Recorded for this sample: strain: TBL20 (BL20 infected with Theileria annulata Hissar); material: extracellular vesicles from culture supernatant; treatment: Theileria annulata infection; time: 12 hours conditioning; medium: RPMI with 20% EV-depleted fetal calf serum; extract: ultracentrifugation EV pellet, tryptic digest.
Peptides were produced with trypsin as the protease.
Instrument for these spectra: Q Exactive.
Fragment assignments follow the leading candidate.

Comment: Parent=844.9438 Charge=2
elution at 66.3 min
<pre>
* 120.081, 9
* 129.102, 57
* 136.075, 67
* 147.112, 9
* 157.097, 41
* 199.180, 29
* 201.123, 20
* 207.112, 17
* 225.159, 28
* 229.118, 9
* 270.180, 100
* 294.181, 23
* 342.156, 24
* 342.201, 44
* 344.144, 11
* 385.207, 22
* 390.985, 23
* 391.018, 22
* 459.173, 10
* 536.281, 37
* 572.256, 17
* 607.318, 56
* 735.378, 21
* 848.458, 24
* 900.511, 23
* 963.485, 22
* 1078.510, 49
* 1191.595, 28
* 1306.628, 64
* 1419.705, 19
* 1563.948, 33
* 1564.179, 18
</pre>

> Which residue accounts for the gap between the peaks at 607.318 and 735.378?
Spacing 128.060 -> glutamine (Q), residue mass 128.059.

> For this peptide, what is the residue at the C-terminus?
Lysine, K.

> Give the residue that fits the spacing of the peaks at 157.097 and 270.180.
A difference of 113.083 is observed; it matches leucine or isoleucine (L/I), residue mass 113.084.

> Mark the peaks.
- 147.112: y1 +K
- 294.181: y2 +F
- 536.281: y4 +NQ
- 607.318: y5 +A
- 735.378: y6 +Q
- 848.458: y7 +L
- 963.485: y8 +D
- 1078.510: y9 +D
- 1191.595: y10 +I
- 1306.628: y11 +D
- 1419.705: y12 +L
- 157.097: b2 +GV
- 270.180: b3 +L
- 129.102: a2
- 201.123: int LD-CO
- 229.118: int LD
- 342.201: int LLD
- 344.144: int DID
- 459.173: int DIDD
- 120.081: F immonium

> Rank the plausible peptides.
* GVLLDIDDLQANQFK - 99%

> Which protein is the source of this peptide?
IQ motif containing GTPase activating protein 2 (IQGAP2, A0AAA9TLU6), residues 1494 to 1508.